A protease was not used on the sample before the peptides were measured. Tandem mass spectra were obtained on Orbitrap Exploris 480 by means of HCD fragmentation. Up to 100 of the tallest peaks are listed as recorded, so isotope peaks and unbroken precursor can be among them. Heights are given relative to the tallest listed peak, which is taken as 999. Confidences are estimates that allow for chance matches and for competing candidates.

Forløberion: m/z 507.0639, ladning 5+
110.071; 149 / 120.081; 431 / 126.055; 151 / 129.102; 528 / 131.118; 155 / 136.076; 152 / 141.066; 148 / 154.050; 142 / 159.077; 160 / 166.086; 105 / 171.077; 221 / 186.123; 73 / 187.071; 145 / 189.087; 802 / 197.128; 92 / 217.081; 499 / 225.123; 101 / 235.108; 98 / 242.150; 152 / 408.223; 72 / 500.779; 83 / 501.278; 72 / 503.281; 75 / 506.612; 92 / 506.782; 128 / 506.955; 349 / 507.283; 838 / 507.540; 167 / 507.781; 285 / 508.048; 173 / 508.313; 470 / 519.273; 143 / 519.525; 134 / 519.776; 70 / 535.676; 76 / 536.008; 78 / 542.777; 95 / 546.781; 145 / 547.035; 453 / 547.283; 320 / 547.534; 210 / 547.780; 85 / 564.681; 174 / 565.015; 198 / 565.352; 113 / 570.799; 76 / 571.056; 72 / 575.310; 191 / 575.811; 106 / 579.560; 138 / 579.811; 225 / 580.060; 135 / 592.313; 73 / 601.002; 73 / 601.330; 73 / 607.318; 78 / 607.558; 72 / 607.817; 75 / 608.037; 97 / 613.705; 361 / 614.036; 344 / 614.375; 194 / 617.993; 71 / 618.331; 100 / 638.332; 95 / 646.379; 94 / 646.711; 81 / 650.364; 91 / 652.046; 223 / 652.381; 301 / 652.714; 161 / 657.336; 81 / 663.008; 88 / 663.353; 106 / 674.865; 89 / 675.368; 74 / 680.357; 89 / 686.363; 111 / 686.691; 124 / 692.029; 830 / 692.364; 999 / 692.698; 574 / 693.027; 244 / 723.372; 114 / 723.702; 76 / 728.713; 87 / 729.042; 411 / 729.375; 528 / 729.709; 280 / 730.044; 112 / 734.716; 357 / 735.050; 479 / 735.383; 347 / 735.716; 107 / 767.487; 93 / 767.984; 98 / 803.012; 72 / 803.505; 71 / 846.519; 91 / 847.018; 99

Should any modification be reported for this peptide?
No, nothing to report.

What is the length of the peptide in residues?
Number of residues: 21.

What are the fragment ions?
{"166.086": "y1", "408.223": "y4", "650.364": "y6", "592.313": "y10++", "663.008": "y16+++", "692.029": "y17+++", "734.716": "y18+++", "217.081": "b2", "519.273": "y9-NH3++", "189.087": "a2", "120.081": "F immonium", "136.076": "Y immonium", "519.776": "y9-NH3++ isotope", "692.364": "y17+++ isotope", "692.698": "y17+++ 2nd isotope", "693.027": "y17+++ 3rd isotope", "735.050": "y18+++ isotope", "735.383": "y18+++ 2nd isotope", "735.716": "y18+++ 3rd isotope"}

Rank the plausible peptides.
SELQSQVRYKEEFEKNKGKGF, probability 99%

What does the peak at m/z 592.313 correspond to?
m/z: 592.313 | Ion: y10++ | Description: the last 10 residues (EFEKNKGKGF), charge 2+